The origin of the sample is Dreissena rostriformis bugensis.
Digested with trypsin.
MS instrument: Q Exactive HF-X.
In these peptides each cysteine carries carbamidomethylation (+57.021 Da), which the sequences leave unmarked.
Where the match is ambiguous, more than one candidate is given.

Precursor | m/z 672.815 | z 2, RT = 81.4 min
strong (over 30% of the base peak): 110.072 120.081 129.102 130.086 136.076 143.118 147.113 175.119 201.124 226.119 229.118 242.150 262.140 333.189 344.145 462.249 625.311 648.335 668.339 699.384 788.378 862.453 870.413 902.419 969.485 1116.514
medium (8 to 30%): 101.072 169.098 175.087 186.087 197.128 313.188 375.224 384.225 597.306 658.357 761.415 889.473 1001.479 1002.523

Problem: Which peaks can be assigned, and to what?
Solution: y1 = 175.119, y4 = 462.249, y5 = 625.311, y6 = 788.378, y7 = 902.419, y8 = 1001.479, y9 = 1116.514, b2 = 229.118, b3 = 344.145, a2 = 201.124, imm(Y) = 136.076

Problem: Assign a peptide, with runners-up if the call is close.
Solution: VEDVNYYGMVR
Confidence in the match: confident, 99%

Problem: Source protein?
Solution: D-beta-hydroxybutyrate dehydrogenase, mitochondrial (DPMN_032893, A0A9D4M3V8, Dreissena polymorpha), residues 165 to 175.

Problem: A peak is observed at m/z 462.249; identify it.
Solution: The peak at m/z 462.249 is assigned to y4, which represents the last 4 residues (GMVR), charge 1+.

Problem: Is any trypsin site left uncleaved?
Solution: The peptide contains none.